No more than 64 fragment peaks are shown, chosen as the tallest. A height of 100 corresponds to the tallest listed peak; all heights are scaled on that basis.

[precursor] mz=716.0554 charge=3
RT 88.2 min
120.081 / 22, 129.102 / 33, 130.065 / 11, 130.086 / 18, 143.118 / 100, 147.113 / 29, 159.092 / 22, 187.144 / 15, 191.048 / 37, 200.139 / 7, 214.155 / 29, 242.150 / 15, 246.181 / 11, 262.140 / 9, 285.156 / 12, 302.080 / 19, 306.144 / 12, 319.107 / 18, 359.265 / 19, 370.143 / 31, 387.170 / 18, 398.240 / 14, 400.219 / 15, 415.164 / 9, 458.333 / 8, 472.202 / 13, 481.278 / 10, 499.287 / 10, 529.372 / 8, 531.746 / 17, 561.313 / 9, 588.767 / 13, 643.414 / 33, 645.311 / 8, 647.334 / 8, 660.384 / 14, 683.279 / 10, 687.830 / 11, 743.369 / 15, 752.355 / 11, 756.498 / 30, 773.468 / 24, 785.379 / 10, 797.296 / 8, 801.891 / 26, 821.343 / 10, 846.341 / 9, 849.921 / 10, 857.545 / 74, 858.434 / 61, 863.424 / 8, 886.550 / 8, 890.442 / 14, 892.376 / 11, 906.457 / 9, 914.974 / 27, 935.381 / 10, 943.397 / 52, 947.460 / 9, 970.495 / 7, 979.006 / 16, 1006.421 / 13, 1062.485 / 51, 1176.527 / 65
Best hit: [Carbamidomethyl]-IAERESFGDNITINAVLVK [0.55]
Neutral mass: 2145.144 Da
Marked peaks: 147.11 [y1] | 246.18 [y2] | 359.27 [y3] | 458.33 [y4] | 529.37 [y5] | 643.41 [y6] | 756.50 [y7] | 857.55 [y8] | 242.15 [b2] | 743.37 [b6] | 890.44 [b7] | 947.46 [b8] | 1062.49 [b9] | 531.75 [b9^2+] | 1176.53 [b10] | 588.77 [b10^2+] | 645.31 [b11^2+] | 129.10 [y1-18] | 130.09 [y1-17] | 143.12 [a1] | 214.16 [a2] | 285.16 [internal NAV] | 398.24 [internal INAV] | 400.22 [internal TINA] | 120.08 [imm(F)]

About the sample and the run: Protease: trypsin. The mass spectrometer used was Orbitrap Exploris 480, with HCD as the fragmentation method.